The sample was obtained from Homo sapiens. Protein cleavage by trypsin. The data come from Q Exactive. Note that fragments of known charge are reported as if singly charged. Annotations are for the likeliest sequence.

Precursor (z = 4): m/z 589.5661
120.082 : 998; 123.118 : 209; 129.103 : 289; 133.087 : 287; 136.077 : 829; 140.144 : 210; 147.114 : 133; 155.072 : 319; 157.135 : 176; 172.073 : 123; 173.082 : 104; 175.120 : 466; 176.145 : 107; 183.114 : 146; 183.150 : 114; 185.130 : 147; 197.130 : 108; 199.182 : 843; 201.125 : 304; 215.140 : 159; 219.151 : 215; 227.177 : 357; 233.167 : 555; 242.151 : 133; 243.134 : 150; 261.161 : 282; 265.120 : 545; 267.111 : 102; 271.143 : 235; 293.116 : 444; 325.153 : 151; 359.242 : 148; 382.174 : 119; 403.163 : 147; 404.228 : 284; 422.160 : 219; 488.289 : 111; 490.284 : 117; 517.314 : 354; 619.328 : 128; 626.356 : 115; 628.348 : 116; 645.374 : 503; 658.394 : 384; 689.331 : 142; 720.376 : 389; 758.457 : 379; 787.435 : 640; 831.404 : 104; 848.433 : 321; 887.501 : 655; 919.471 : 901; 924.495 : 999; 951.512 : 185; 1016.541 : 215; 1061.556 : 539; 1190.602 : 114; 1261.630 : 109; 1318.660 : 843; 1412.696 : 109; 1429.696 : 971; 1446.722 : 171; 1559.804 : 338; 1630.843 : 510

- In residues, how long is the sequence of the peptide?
  The peptide has 22 residues.

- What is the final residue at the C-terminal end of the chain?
  Residue: arginine (R).

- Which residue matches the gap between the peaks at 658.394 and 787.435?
  They sit 129.041 apart, and that matches glutamate (E) (residue mass 129.043).

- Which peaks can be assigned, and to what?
  175.120 is y1 | 199.182 is a2 | 227.177 is b2 | 271.143 is internal VNG | 359.242 is y3 | 488.289 is y4 | 626.356 is b6 | 658.394 is y6 | 787.435 is y7 | 924.495 is y8 | 1061.556 is y9 | 1190.602 is y10 | 1261.630 is y11 | 1318.660 is y12 | 1429.696 is y13-NH3 | 1446.722 is y13 | 1559.804 is y14 | 1630.843 is y15

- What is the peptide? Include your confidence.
  LLEVNGVALQGAEHHEAVEALR (very strong, 99%)

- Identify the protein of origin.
  Protein scribble homolog (SCRIB, Q14160), residues 780 to 801.